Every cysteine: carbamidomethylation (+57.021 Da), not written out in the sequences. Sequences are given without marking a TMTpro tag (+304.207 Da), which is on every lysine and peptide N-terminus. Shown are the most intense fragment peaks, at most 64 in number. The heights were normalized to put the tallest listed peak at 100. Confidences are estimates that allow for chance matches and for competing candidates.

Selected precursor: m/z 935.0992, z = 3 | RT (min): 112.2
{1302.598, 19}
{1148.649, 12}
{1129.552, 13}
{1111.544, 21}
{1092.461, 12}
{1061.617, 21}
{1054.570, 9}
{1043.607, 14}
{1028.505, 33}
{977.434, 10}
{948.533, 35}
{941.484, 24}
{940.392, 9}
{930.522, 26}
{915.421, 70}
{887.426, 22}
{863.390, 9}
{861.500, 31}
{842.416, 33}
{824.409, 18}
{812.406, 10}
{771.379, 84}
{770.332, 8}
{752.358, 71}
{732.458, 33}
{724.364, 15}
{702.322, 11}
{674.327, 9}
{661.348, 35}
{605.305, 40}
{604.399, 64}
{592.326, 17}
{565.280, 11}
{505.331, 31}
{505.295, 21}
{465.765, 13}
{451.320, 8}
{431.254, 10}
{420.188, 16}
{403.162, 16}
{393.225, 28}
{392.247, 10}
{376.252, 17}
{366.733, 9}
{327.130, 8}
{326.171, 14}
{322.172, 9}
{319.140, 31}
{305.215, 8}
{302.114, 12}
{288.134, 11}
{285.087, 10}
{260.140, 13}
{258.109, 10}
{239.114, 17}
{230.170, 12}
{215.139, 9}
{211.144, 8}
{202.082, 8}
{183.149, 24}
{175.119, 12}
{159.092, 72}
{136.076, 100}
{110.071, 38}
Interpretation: AESCYLTWDAPLDNGGSEITHY - 0.99
Modifications: only the fixed ones | Elemental formula: C117[13C]7H180N28[15N]2O42S | Intensity explained: 45% | Bond coverage: 13 of 21 | Protein's organism: Homo sapiens | Measured neutral mass: 2802.276 Da | Cleavage: one end was not made by the enzyme
Labelled peaks: {"319.140": "y2+", "420.188": "y3+", "863.390": "y8+", "977.434": "y9+", "1092.461": "y10+", "1302.598": "y12+", "376.252": "b1+", "505.295": "b2+", "592.326": "b3+", "752.358": "b4+", "915.421": "b5+", "1028.505": "b6+", "1129.552": "b7+", "1111.544": "b7-H2O+", "724.364": "a4+", "887.426": "a5+", "202.082": "int. GGS", "326.171": "int. PLD", "403.162": "int. TWD", "110.071": "immonium H", "136.076": "immonium Y", "159.092": "immonium W", "305.215": "cleaved tag"}

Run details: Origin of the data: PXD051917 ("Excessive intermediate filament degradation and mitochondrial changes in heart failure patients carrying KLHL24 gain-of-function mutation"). The sample material stems from Homo sapiens. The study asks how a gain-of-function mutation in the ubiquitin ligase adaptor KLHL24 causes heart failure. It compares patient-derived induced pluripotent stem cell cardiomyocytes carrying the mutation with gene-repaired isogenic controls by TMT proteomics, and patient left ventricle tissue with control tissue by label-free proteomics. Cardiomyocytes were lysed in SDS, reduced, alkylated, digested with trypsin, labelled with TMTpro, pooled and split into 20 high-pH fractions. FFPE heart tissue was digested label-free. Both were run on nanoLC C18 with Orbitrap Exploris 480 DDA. Cleavage enzyme: trypsin. Run on Orbitrap Exploris 480, fragmented with HCD.